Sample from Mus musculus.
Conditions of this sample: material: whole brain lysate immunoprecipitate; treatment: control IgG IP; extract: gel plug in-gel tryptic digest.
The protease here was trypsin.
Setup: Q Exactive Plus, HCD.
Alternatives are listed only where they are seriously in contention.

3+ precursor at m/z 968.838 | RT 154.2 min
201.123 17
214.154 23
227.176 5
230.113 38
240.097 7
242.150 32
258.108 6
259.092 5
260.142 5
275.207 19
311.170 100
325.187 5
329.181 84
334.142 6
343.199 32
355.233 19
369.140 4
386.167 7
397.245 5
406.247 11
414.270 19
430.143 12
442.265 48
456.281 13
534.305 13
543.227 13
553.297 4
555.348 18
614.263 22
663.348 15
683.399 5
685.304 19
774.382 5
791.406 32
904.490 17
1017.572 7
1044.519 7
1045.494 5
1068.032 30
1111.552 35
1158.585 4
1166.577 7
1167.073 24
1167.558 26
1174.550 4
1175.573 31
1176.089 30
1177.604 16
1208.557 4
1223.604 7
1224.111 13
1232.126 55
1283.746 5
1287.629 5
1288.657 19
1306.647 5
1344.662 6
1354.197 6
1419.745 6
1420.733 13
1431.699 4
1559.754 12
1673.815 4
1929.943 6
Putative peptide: VTQILQSPAFREDLEC[Carbamidomethyl]LIQEQMKK, 0.99
Modified residues: carbamidomethylation on C16 | Intensity explained: 77% | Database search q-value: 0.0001 | Observed mass: 2903.492 Da | Order not shown by the fragments: V1-T2, P8-L14
Fragment annotation: [(275.207, "y2"), (406.247, "y3"), (534.305, "y4"), (663.348, "y5"), (791.406, "y6"), (904.490, "y7"), (1017.572, "y8"), (1177.604, "y9"), (1306.647, "y10"), (1068.032, "y17++"), (1111.552, "y18++"), (1175.573, "y19++"), (1232.126, "y20++"), (1288.657, "y21++"), (201.123, "b2"), (329.181, "b3"), (442.265, "b4"), (555.348, "b5"), (774.382, "y6-NH3"), (1166.577, "y19-H2O++"), (1167.073, "y19-NH3++"), (1223.604, "y20-NH3++"), (311.170, "b3-H2O"), (414.270, "a4"), (214.154, "int. QI-CO"), (227.176, "int. IL"), (230.113, "int. TQ"), (240.097, "int. QE-H2O"), (242.150, "int. QI"), (258.108, "int. QE"), (260.142, "int. MK"), (325.187, "int. TQI-H2O"), (343.199, "int. TQI"), (355.233, "int. QIL"), (386.167, "int. QEQ"), (456.281, "int. TQIL"), (1224.111, "y20-NH3++ M+1")]